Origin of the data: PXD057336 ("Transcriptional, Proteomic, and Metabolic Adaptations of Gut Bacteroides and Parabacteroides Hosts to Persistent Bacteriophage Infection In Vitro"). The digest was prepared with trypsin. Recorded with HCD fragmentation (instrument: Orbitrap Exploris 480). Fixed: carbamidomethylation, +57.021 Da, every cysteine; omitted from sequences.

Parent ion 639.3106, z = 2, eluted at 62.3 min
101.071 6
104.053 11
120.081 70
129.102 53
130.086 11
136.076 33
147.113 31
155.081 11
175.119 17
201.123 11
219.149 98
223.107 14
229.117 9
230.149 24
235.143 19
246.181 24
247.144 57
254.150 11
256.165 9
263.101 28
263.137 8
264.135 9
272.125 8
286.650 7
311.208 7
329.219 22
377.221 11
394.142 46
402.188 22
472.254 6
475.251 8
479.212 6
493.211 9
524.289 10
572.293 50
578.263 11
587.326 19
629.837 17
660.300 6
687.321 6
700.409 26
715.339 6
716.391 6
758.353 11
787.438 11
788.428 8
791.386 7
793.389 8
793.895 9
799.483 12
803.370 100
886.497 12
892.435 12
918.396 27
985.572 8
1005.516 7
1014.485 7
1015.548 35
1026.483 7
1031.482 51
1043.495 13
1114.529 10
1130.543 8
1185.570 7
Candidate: FVLDPQGNMEK - confident
PTMs: none; Chemical formula: C56H88N14O18S; Calculated monoisotopic mass: 1276.6122 Da; Error: -4.3 ppm; Backbone bonds with an ion: 6 of 10; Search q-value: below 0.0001; Order taken from the database: P5-Q6, G7-E10
Ions assigned:
101.071	Imm-Q
104.053	Imm-M
120.081	Imm-F
129.102	y1-H2O+
130.086	y1-NH3+
147.113	y1+
201.123	LD-CO internal
219.149	a2+
229.117	LD internal
247.144	b2+
402.188	y7++
475.251	b4+
578.263	y5+
803.370	y7+
918.396	y8+
1031.482	y9+
1130.543	y10+
Another precursor seems to contribute: TKVPGVFAAGDIADPHYR (3+, m/z 638.67): y1+ 175.119, b2+ 230.149, b3+ 329.219, y4+ 572.293, y5+ 687.321, y6+ 758.353, y9+ 1043.495, y10+ 1114.529